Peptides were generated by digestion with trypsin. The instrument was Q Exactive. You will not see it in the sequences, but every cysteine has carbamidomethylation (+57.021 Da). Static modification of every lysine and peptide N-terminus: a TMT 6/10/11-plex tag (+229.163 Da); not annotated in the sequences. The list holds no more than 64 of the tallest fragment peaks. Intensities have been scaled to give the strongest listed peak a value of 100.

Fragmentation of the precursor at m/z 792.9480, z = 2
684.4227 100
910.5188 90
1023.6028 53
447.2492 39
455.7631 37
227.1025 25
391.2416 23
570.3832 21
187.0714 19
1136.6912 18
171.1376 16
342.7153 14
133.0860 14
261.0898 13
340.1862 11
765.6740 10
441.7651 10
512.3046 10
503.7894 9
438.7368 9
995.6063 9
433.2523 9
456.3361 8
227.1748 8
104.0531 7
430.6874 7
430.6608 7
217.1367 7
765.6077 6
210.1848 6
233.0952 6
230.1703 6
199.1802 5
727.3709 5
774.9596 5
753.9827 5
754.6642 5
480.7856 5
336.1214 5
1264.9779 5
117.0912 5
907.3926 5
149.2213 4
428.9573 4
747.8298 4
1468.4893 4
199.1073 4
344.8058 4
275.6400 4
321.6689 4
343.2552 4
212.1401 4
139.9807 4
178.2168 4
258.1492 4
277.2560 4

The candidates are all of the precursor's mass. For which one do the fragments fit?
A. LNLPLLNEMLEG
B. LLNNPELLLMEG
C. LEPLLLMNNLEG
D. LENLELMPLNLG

Select B (LLNNPELLLMEG).

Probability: 99%
Peak labels: {"104.0531": "immonium M", "187.0714": "y2-H2O", "199.1073": "PE-CO internal", "199.1802": "LL-CO internal", "227.1025": "PE internal", "227.1748": "LL internal", "230.1703": "intact tag", "233.0952": "ME-CO internal", "261.0898": "ME internal", "336.1214": "y3", "340.1862": "PEL internal", "343.2552": "b1", "456.3361": "b2", "570.3832": "b3", "684.4227": "b4", "910.5188": "b6", "995.6063": "a7", "1023.6028": "b7", "1136.6912": "b8"}